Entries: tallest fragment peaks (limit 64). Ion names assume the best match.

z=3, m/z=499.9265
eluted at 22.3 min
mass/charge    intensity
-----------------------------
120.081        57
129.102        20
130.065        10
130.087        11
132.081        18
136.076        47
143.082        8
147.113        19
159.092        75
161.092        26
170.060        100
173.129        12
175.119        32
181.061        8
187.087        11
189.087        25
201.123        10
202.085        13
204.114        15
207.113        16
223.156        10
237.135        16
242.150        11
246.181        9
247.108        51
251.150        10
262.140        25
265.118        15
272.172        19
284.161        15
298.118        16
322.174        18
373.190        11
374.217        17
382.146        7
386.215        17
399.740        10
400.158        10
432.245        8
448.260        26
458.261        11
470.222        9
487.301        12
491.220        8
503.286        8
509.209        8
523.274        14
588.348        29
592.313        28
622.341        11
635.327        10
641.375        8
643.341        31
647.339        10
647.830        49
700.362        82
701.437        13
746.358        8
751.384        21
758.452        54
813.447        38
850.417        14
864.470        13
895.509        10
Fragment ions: 159.092: W immonium, 175.119: y1, 298.118: b2-NH3, 374.217: y3, 448.260: y8^2, 487.301: y4, 588.348: y5, 592.313: y12^2, 647.339: y13-H2O^2, 647.830: y13-NH3^2, 701.437: y6, 758.452: y7, 895.509: y8
Proposed sequence: WQGSGSHGLTIAQR, near certain
PTMs: none
Calculated mass: 1496.7484 Da
Share of listed intensity explained: 27%
Protein match: Neuroblast differentiation-associated protein AHNAK (AHNAK, Q09666)
Location: 15-28
Organism: Homo sapiens
Specificity: one end was not made by the enzyme
Stretches of unproven order: W1-Q2, G3-S6, A12-Q13

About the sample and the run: organism=Homo sapiens. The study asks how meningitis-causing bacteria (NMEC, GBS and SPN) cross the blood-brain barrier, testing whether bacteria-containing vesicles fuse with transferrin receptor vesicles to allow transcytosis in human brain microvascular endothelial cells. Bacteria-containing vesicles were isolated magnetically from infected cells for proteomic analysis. The sample: strain: HBMEC (human brain microvascular endothelial cells). Protease: trypsin. Acquisition details: instrument Q Exactive HF, fragmentation HCD.